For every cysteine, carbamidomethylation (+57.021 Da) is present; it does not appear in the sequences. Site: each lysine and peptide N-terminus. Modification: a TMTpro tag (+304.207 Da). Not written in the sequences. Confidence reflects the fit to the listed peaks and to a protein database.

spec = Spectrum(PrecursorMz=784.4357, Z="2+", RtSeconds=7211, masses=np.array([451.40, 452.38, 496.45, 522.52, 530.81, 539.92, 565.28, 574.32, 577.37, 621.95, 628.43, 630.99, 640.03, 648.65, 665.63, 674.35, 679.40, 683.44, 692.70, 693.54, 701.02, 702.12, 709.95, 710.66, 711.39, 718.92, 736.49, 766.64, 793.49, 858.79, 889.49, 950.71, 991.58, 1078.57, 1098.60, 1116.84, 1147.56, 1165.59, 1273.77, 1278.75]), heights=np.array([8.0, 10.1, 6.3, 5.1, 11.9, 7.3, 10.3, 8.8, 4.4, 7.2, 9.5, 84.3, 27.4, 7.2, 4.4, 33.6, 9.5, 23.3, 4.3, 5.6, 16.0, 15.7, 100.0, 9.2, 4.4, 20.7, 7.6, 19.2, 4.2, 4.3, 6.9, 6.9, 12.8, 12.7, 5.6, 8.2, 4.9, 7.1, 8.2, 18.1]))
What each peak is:
* 452.38 = b1
* 577.37 = y6
* 679.40 = b3
* 736.49 = b4
* 793.49 = b5
* 889.49 = y10
* 991.58 = b7
* 1078.57 = b8
* 1098.60 = y12-H2O
* 1116.84 = y12
* 1147.56 = b9-H2O
* 1165.59 = b9
* 1278.75 = b10
Assignment: FNLGGPTSSISAL
How sure: 0.99
Modified residues: only the fixed ones; Molecular formula: C64[13C]7H115N15[15N]2O22; Precursor mass error: -0.6 ppm; Intensity explained: 19%; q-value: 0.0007; Protein: Retinol-binding protein 3 (Rbp3, P49194); Specificity: one end was not made by the enzyme; Residues whose order the peaks leave open: N2-L3, P6-T7, S11-L13

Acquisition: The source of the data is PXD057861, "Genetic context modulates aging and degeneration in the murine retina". The sample was sourced from Mus musculus. Conditions of this sample: material: retina; mixed conditions: nine mouse strains at 4, 12 and 18 months, both sexes, plus pooled carrier channel. The peptides come from proteins digested with trypsin. The instrument in this experiment was Orbitrap Eclipse; ions were fragmented by CID. MS2 resolution: low (0.5 m/z tolerance).